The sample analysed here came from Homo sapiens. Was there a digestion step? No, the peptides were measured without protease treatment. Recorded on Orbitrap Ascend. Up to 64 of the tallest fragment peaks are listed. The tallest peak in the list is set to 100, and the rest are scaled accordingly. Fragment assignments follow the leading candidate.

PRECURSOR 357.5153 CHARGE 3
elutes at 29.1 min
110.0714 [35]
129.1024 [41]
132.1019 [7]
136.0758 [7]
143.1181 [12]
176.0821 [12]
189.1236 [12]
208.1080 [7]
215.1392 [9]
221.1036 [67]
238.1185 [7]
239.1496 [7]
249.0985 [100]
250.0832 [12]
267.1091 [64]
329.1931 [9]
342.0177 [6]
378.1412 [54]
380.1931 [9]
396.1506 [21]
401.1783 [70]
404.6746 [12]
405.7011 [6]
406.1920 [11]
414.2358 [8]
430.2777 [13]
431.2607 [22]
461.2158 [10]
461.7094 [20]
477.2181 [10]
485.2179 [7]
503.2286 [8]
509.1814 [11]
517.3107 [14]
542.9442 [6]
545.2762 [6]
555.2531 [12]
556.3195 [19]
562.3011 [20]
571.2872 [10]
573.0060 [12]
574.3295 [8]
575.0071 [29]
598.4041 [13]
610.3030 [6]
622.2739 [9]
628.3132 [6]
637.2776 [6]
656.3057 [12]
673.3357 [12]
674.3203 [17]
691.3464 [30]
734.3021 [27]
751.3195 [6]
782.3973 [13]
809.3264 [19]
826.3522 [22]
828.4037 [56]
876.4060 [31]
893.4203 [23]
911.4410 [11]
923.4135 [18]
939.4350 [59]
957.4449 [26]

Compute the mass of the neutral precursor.
1069.524 Da, the result of (m/z minus 1.00728) times 3.

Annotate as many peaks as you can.
imm(H) (110.0714), y1 (132.1019), y2 (189.1236), a2 (215.1392), int(EHE-18) (378.1412), b3 (380.1931), int(EHE) (396.1506), y7-18^2 (405.7011), y7-17^2 (406.1920), y4-17 (414.2358), y4 (431.2607), b8-18^2 (461.2158), b8-17^2 (461.7094), int(EMKN) (503.2286), y5-17 (545.2762), y5 (562.3011), y6-18 (673.3357), y6-17 (674.3203), y6 (691.3464), y7 (828.4037), a8 (911.4410), b8 (939.4350), y8 (957.4449)

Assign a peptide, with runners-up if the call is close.
#1 IEHEMKNGI (99%)
Probable second peptide in the scan: REDPGSGVRV [z=3] - b3 (401.1783), y4 (430.2777), y5 (517.3107), b5 (555.2531), y6 (574.3295)